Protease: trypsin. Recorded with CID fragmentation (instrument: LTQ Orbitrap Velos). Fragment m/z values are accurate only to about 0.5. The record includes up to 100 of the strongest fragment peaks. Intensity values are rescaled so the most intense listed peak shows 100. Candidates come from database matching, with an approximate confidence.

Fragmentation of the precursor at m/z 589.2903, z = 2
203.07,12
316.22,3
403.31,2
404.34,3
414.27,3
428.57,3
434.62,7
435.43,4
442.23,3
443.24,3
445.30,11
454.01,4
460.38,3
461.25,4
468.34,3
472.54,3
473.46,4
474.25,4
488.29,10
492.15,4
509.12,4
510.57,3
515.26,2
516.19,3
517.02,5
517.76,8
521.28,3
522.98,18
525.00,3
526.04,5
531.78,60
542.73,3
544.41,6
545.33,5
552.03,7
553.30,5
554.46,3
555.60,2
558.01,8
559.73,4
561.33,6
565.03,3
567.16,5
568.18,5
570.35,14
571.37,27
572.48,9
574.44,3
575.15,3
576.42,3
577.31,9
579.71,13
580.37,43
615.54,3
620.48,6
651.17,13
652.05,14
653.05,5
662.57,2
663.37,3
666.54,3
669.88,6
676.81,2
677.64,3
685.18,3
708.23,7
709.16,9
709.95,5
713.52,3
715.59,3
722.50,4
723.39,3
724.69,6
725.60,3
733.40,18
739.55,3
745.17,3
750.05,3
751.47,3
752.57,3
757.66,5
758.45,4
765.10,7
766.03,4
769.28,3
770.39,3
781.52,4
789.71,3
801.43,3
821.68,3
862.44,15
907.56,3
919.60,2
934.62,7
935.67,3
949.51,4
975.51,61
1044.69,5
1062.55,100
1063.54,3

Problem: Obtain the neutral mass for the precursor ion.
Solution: First m/z − 1.00728, then × 2: 1176.566 Da.

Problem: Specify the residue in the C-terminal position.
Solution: Proline (P)

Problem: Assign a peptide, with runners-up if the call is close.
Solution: DDKNFLELSP, confident

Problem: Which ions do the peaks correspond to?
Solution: 316.22 (y3), 445.30 (y4), 1062.55 (y9), 733.40 (b6), 862.44 (b7), 975.51 (b8), 488.29 (b8^2+), 801.43 (y7-H2O), 203.07 (a2 or y2), 522.98 (y9-H2O^2+ or b9-H2O^2+), 531.78 (y9^2+ or b9^2+), 580.37 (precursor-H2O^2+), 1063.54 (y9 13C)

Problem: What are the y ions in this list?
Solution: y3, y4 and y9.